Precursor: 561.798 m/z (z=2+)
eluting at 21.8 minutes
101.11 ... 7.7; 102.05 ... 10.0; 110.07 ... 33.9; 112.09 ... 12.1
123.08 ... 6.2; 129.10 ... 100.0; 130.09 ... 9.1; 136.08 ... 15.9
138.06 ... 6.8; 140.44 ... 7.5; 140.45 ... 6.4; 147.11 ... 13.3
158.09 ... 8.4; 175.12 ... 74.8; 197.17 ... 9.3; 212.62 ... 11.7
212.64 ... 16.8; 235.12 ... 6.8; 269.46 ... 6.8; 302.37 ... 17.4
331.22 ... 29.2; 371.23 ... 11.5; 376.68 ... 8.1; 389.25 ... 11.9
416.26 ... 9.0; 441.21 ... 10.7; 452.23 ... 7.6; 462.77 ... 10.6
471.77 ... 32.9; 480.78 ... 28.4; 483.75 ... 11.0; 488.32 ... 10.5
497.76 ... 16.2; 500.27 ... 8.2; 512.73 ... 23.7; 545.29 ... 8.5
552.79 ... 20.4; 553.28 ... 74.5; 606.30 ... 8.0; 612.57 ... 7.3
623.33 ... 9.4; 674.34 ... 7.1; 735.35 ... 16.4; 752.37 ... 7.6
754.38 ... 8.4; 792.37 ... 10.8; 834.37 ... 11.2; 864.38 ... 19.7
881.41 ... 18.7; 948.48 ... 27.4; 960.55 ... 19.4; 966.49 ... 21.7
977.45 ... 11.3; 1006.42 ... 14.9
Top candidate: KLEEYERR 99%
PTMs: none
Formula: C48H79N15O16
Bonds covered: 6 of 7
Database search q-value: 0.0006
Observed mass: 1121.581 Da
Residues whose order the peaks leave open: Y5-E6
Matched peaks: 175.12 = y1, 553.28 = precursor-17^2+, 331.22 = y2, 948.48 = b7, 552.79 = precursor-18^2+, 864.38 = y6-17, 881.41 = y6, 735.35 = y5-17, 497.76 = y7^2+, 136.08 = immonium Y, 112.09 = immonium R-17, 371.23 = b3, 977.45 = y7-17, 792.37 = b6, 441.21 = y6^2+, 102.05 = immonium E, 623.33 = y4, 158.09 = y1-17, 500.27 = b4, 376.68 = y5^2+, 606.30 = y4-17, 101.11 = a1, 752.37 = y5

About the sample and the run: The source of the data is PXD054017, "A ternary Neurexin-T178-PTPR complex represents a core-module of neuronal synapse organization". The study's record names Mus musculus and Rattus norvegicus. The sample: material: brain membrane fraction; treatment: none (input membranes); method: Q Exactive HF-X, HCD top25. The proteins had been digested by trypsin. These are HCD spectra.